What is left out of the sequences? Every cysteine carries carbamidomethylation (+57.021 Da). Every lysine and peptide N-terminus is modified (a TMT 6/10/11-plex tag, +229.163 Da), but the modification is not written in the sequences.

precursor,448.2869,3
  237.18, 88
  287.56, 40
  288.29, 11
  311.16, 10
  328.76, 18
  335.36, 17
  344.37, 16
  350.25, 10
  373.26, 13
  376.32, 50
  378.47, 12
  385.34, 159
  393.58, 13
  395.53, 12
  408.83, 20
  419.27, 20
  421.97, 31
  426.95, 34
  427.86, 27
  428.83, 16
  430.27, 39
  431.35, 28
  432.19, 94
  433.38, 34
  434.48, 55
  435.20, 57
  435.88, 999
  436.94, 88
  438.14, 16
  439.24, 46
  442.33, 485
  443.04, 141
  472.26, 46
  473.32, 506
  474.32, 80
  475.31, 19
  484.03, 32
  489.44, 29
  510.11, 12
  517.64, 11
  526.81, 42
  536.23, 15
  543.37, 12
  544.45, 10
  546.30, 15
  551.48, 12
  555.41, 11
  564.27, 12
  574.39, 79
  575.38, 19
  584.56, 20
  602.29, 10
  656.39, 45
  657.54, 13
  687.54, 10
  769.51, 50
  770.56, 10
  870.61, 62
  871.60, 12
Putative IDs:
#1 GAGGALLTPK - 0.99
Theoretical neutral mass: 1341.8386 Da; Mass error: +0.2 ppm; Matched intensity: 70%; Cleavages seen: 5 of 9; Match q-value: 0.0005; Protein: Zinc finger protein 687 (ZNF687, Q8N1G0); Protein's organism: Homo sapiens
What each peak is:
| m/z | ion |
|---|---|
| 376.32 | y1 |
| 473.32 | y2 |
| 237.18 | y2++ |
| 574.39 | y3 |
| 472.26 | b4 |
| 656.39 | b6 |
| 769.51 | b7 |
| 385.34 | b7++ |
| 870.61 | b8 |
| 435.88 | b8++ |
| 426.95 | b8-H2O++ |
| 442.33 | p-H2O+++ |
| 474.32 | y2 M+1 |
| 575.38 | y3 M+1 |
| 657.54 | b6 M+1 |
| 770.56 | b7 M+1 |

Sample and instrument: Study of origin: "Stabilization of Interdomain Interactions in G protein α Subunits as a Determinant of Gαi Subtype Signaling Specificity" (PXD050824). This one is from Homo sapiens. Enzyme used for proteolysis: trypsin. Mass spectrometer: Orbitrap Fusion. Fragmentation method: CID. Low-resolution MS/MS; allow 0.5 m/z on fragment masses.